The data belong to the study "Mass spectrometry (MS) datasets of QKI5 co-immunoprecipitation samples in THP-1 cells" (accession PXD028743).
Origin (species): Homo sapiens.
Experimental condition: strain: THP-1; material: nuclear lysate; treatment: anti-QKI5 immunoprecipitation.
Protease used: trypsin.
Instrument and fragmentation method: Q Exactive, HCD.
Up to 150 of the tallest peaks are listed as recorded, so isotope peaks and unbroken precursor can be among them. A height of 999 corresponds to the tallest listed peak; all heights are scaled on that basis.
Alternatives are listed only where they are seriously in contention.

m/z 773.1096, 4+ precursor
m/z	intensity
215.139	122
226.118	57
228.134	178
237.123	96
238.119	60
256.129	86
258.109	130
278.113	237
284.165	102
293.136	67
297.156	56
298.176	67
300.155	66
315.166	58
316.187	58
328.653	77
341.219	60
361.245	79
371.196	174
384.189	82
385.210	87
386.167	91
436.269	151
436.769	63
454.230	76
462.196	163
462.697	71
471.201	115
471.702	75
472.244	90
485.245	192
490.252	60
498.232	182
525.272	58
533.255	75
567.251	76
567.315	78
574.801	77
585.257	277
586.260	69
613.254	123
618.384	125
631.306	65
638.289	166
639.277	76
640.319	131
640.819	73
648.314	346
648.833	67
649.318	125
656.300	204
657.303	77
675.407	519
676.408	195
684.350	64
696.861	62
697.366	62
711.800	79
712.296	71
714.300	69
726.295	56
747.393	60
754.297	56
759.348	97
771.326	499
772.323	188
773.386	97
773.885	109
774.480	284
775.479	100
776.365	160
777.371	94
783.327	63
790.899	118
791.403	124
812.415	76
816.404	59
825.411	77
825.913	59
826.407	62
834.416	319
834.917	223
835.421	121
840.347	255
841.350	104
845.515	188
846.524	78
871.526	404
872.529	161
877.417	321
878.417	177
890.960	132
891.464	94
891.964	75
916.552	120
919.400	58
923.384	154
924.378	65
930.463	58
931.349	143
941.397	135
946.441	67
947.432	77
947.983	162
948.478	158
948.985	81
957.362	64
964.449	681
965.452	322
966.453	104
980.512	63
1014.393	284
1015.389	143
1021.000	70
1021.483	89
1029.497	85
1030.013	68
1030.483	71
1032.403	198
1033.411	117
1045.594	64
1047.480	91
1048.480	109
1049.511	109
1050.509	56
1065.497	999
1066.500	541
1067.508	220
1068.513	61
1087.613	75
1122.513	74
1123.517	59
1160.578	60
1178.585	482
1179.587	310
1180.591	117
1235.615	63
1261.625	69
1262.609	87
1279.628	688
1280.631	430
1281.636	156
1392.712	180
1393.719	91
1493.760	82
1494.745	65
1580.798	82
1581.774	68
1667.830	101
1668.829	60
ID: [Carbamidomethyl]-TPQNSADC[Carbamidomethyl]TYNLSSTLTLTSTQYNSHK
Confidence: medium
Measured neutral mass: 3088.409 Da
Assignments:
- 485.245: y4
- 648.314: y5 +Y
- 776.365: y6 +Q
- 877.417: y7 +T
- 964.449: y8 +S
- 1065.497: y9 +T
- 533.255: y9^2
- 1178.585: y10 +L
- 1279.628: y11 +T
- 640.319: y11^2
- 1392.712: y12 +L
- 696.861: y12^2
- 1493.760: y13 +T
- 747.393: y13^2
- 1580.798: y14 +S
- 790.899: y14^2
- 1667.830: y15 +S
- 834.416: y15^2
- 890.960: y16^2 +L
- 947.983: y17^2 +N
- 1029.497: y18^2 +Y
- 256.129: b2 +[Carbamidomethyl]-TP
- 384.189: b3 +Q
- 498.232: b4 +N
- 585.257: b5 +S
- 656.300: b6 +A
- 771.326: b7 +D
- 931.349: b8 +C[Carbamidomethyl]
- 1032.403: b9 +T
- 759.348: y6-17
- 946.441: y8-18
- 947.432: y8-17
- 1047.480: y9-18
- 1048.480: y9-17
- 1160.578: y10-18
- 1261.625: y11-18
- 1262.609: y11-17
- 631.306: y11-18^2
- 825.411: y15-18^2
- 1021.000: y18-17^2
- 238.119: b2-18
- 567.251: b5-18
- 638.289: b6-18
- 639.277: b6-17
- 754.297: b7-17
- 1014.393: b9-18
- 228.134: a2
- 1030.483: precursor^3
- 215.139: int. TL
- 226.118: int. PQ
- 278.113: int. YN
- 297.156: int. NLS-18
- 298.176: int. TLT-18
- 315.166: int. NLS
- 316.187: int. TLT
- 613.254: int. PQNSAD
- 586.260: b5 13C
- 640.819: y11^2 13C
- 649.318: y5 13C
- 657.303: b6 13C
- 697.366: y12^2 13C
- 772.323: b7 13C
- 777.371: y6 13C
- 791.403: y14^2 13C
- 825.913: y15-18^2 13C
- 826.407: y15-18^2 13C2
- 834.917: y15^2 13C
- 835.421: y15^2 13C2
- 878.417: y7 13C
- 891.464: y16^2 13C
- 891.964: y16^2 13C2
- 948.478: y17^2 13C
- 948.985: y17^2 13C2
- 965.452: y8 13C
- 966.453: y8 13C2
- 1015.389: b9-18 13C
- 1033.411: b9 13C
- 1066.500: y9 13C
- 1067.508: y9 13C2
- 1068.513: y9 13C3
- 1179.587: y10 13C
- 1180.591: y10 13C2
- 1280.631: y11 13C
- 1281.636: y11 13C2
- 1393.719: y12 13C
- 1668.829: y15 13C